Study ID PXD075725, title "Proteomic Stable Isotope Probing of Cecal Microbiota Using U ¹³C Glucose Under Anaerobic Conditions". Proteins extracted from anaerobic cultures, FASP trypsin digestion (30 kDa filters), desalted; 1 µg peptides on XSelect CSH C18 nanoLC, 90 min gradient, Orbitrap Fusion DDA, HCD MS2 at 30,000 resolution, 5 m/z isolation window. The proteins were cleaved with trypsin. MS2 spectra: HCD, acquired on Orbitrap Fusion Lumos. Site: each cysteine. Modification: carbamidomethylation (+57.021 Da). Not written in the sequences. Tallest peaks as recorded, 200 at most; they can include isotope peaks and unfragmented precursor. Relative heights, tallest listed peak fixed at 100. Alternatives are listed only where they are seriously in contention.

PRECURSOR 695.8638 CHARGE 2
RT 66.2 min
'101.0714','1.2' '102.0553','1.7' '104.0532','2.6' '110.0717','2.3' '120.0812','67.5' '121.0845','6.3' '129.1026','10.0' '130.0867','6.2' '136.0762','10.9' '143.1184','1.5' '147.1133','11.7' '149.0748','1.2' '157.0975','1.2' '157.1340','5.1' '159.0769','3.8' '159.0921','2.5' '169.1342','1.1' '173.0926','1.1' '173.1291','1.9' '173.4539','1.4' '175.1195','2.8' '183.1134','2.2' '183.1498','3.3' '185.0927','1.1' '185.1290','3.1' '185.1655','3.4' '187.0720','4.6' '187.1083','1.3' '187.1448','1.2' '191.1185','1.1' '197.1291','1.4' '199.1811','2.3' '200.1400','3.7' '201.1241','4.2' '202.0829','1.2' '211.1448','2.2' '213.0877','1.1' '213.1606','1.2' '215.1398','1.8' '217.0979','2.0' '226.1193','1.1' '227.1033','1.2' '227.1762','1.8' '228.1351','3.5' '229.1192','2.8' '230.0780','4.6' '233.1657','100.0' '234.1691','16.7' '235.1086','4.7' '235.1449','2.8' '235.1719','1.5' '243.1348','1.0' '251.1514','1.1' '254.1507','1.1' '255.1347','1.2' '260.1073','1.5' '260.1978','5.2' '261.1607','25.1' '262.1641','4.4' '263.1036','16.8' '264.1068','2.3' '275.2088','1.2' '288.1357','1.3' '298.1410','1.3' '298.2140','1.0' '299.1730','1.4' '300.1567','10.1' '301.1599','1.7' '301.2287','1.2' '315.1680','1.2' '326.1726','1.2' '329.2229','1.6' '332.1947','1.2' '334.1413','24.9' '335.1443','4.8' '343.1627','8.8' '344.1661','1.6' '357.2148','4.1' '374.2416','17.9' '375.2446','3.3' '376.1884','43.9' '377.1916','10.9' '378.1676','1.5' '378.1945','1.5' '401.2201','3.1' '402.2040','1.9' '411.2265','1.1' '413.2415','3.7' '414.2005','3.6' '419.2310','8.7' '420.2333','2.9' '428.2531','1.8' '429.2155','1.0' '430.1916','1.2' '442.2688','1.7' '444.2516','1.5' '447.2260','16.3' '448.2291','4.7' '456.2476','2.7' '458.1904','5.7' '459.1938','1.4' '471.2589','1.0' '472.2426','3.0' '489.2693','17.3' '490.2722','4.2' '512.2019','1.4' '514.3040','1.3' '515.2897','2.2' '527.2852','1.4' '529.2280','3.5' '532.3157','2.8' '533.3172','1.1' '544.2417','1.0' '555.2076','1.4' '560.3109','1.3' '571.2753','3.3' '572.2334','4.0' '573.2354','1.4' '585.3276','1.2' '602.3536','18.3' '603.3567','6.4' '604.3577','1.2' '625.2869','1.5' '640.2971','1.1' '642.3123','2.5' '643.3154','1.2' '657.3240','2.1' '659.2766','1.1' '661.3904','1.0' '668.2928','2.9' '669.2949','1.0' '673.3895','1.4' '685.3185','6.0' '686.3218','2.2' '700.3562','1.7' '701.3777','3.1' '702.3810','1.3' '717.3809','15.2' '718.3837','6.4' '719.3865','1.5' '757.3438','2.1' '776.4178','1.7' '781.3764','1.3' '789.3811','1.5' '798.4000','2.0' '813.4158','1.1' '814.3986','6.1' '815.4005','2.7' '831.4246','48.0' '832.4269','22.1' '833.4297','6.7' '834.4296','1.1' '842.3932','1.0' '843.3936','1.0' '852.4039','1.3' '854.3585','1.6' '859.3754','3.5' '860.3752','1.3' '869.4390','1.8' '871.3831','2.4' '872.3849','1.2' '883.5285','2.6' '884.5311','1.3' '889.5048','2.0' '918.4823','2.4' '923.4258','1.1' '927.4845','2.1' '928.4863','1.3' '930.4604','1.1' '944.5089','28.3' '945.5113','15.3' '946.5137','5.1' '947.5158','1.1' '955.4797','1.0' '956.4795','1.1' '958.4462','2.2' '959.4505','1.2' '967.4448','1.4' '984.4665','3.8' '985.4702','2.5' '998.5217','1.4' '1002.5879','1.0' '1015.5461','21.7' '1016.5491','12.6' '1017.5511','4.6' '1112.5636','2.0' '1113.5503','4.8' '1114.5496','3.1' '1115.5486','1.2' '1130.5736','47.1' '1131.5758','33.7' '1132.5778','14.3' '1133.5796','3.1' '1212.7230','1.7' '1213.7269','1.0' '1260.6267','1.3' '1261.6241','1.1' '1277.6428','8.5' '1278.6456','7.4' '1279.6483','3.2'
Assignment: IFDALNDVENIK
Confidence: high, 99%
Mods: none
Chemical formula: C62H99N15O21
Share of listed intensity explained: 80%
Bond coverage: 10 of 11
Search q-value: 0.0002
Peak identities: imm E (102.0553) | imm F (120.0812) | imm F isotope (121.0845) | y1-H2O (129.1026) | y1-NH3 (130.0867) | y1 (147.1133) | int(AL-CO) (157.1340) | int(DA-CO) (159.0769) | int(AL) (185.1290) | int(DA) (187.0720) | int(LN-CO) (200.1400) | int(VE-CO) (201.1241) | int(ND-CO) (202.0829) | int(LN) (228.1351) | int(VE) (229.1192) | int(ND) (230.0780) | a2 (233.1657) | a2 isotope (234.1691) | int(FD-CO) (235.1086) | a2 2nd isotope (235.1719) | y2 (260.1978) | b2 (261.1607) | b2 isotope (262.1641) | int(FD) (263.1036) | int(FD) isotope (264.1068) | int(ALN) (299.1730) | int(DAL) (300.1567) | int(DAL) isotope (301.1599) | int(FDA) (334.1413) | int(FDA) isotope (335.1443) | int(LND) (343.1627) | int(LND) isotope (344.1661) | y3-NH3 (357.2148) | y3 (374.2416) | y3 isotope (375.2446) | b3 (376.1884) | b3 isotope (377.1916) | b3 2nd isotope (378.1945) | int(DALN) (414.2005) | a4 (419.2310) | a4 isotope (420.2333) | b4-H2O (429.2155) | b4 (447.2260) | b4 isotope (448.2291) | int(VENI) (456.2476) | int(NDVE) (458.1904) | int(NDVE) isotope (459.1938) | a5 (532.3157) | a5 isotope (533.3172) | b5 (560.3109) | y5-NH3 (585.3276) | y5 (602.3536) | y5 isotope (603.3567) | y5 2nd isotope (604.3577) | b6-NH3 (657.3240) | y6-NH3 (700.3562) | y6 (717.3809) | y6 isotope (718.3837) | y6 2nd isotope (719.3865) | b7 (789.3811) | y7-H2O (813.4158) | y7-NH3 (814.3986) | y7-NH3 isotope (815.4005) | y7 (831.4246) | y7 isotope (832.4269) | y7 2nd isotope (833.4297) | y7 3rd isotope (834.4296) | y8-NH3 (927.4845) | y8-NH3 isotope (928.4863) | y8 (944.5089) | y8 isotope (945.5113) | y8 2nd isotope (946.5137) | y8 3rd isotope (947.5158) | y9-NH3 (998.5217) | y9 (1015.5461) | y9 isotope (1016.5491) | y9 2nd isotope (1017.5511) | y10-H2O (1112.5636) | y10-NH3 (1113.5503) | y10-NH3 isotope (1114.5496) | y10-NH3 2nd isotope (1115.5486) | y10 (1130.5736) | y10 isotope (1131.5758) | y10 2nd isotope (1132.5778) | y10 3rd isotope (1133.5796) | y11-NH3 (1260.6267) | y11-NH3 isotope (1261.6241) | y11 (1277.6428) | y11 isotope (1278.6456) | y11 2nd isotope (1279.6483)